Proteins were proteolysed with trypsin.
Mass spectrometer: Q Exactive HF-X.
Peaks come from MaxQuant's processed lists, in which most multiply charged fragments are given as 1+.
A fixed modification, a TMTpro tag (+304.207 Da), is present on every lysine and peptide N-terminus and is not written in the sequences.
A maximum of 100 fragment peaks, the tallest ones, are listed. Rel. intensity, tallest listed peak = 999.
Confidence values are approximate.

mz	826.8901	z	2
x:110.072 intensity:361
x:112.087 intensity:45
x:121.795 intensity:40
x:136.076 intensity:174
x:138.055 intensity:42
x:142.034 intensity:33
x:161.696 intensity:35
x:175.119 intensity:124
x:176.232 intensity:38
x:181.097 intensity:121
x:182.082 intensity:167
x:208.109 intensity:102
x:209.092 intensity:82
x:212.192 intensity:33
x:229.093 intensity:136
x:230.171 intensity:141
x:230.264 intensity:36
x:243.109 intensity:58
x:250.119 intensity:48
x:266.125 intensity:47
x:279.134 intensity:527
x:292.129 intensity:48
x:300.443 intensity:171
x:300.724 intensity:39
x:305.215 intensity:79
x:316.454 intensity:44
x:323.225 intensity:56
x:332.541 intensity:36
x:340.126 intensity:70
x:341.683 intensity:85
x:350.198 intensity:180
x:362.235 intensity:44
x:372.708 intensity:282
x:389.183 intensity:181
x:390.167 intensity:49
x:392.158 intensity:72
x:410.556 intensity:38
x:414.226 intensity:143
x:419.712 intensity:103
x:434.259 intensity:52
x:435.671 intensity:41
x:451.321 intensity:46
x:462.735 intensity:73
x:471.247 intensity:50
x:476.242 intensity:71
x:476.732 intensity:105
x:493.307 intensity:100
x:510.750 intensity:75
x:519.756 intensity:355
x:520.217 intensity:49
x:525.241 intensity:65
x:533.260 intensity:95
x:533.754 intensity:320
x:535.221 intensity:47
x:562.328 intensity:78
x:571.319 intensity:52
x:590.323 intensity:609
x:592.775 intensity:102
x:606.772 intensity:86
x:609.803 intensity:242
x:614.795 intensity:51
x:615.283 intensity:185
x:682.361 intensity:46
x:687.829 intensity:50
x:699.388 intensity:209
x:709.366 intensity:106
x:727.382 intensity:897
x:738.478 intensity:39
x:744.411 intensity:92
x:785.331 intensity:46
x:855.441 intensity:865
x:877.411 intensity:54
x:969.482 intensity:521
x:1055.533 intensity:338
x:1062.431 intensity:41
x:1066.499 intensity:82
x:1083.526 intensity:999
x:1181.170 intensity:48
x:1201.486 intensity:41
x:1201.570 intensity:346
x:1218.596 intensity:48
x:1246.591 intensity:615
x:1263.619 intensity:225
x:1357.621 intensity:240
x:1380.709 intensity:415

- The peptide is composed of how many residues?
  It has 12 residues.

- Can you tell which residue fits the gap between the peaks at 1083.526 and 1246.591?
  The step is 163.065; tyrosine (Y) has residue mass 163.063 and matches it.

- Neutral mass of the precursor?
  1651.766 Da, the result of (m/z minus 1.00728) times 2.

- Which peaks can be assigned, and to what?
  110.072 is immonium H, 136.076 is immonium Y, 182.082 is y1, 229.093 is int(NN), 243.109 is int(QN), 266.125 is int(HQ), 279.134 is y2, 292.129 is int(YQ), 305.215 is whole tag, 362.235 is b1, 389.183 is y3-H2O, 390.167 is y3-NH3, 392.158 is int(NNY), 419.712 is b6-NH3^2+, 476.242 is b7-H2O^2+, 476.732 is b7-NH3^2+, 520.217 is int(QNNY), 533.260 is b8-H2O^2+, 533.754 is b8-NH3^2+, 562.328 is a4, 590.323 is b4, 614.795 is b9-H2O^2+, 615.283 is b9-NH3^2+, 687.829 is b10^2+, 699.388 is a5, 709.366 is b5-H2O, 727.382 is b5, 855.441 is b6, 969.482 is b7, 1055.533 is a8, 1066.499 is b8-NH3, 1083.526 is b8, 1218.596 is a9, 1246.591 is b9, 1357.621 is b10-NH3

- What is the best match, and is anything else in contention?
  GGGNHQNNYQPY
Confidence: near certain

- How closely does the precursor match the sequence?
  The calculated m/z comes out at 826.8905, for an error of -0.4 ppm.

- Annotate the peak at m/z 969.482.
  The signal at m/z 969.482 is annotated b7: the first 7 residues (GGGNHQN), charge 1+.

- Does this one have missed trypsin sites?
  The peptide contains none.